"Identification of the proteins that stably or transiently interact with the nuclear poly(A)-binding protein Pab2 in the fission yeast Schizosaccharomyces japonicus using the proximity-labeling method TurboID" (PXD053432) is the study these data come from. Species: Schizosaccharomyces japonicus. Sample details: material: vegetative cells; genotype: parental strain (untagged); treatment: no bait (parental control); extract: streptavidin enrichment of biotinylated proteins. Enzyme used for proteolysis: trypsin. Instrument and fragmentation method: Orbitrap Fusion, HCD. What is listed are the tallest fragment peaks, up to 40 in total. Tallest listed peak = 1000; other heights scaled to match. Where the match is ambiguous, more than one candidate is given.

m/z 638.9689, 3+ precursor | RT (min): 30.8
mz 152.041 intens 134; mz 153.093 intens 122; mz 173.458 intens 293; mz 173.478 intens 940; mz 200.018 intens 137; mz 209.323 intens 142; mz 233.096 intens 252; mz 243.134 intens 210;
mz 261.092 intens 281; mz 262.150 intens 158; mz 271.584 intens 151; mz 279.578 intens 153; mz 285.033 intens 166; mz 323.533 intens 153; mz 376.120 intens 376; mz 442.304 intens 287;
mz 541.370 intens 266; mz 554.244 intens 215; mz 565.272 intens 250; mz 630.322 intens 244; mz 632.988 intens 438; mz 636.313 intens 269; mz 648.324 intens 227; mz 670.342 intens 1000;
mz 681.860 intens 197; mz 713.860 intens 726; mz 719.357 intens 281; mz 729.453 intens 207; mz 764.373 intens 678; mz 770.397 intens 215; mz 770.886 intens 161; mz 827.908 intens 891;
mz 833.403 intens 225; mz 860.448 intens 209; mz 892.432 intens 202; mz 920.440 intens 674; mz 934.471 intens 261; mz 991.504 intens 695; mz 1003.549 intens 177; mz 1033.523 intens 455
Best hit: MEDLSPSTHNM(+15.99)DVPVVK [0.90]
Calculated mass: 1913.8863 Da
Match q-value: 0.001
Source protein: Eukaryotic translation initiation factor 5A (tif51, B6K1S7)
Residues: 70-86
Protein's organism: Schizosaccharomyces japonicus
Measured neutral mass: 1913.885 Da
Fragment matches:
ion	m/z
a2+	233.096
b2+	261.092
b3+	376.120
y4+	442.304
y5+	541.370
y12++	670.342
y13-CH4SO++	681.860
y13++	713.860
y14++	770.397
y15++	827.908
y16++	892.432